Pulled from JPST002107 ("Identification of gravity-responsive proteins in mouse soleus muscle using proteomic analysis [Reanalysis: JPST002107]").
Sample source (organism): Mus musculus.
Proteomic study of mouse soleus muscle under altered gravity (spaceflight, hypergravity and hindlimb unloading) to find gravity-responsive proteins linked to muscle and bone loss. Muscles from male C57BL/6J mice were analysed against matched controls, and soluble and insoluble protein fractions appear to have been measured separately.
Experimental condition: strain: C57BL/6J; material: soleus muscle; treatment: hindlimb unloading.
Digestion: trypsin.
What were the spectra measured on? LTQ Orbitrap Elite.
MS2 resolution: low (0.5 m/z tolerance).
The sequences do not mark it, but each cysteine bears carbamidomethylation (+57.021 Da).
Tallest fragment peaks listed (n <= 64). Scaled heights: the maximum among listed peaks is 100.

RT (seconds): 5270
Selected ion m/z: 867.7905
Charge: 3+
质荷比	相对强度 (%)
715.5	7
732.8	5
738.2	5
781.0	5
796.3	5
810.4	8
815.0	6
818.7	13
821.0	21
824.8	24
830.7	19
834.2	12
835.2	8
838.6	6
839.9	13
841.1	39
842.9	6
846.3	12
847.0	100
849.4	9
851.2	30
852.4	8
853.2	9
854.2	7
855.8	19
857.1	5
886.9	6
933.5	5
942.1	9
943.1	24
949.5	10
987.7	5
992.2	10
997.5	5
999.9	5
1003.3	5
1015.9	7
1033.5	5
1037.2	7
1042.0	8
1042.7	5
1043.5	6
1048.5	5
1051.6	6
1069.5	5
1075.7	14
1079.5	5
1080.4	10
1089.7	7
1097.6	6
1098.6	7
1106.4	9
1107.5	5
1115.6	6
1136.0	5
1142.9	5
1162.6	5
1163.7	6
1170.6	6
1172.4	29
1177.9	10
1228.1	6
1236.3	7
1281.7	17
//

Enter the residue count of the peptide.
22 residues in total.

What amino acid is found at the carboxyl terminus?
That is lysine (K).

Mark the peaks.
1042.0 is y18++; 1106.4 is y19++ +Q; 1170.6 is y20++ +E; 851.2 is b14++; 942.1 is y16++ or b16-H2O++

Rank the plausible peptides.
NM(+15.99)EQTVKDLQLRLDEAEQLALK [confident, 99%]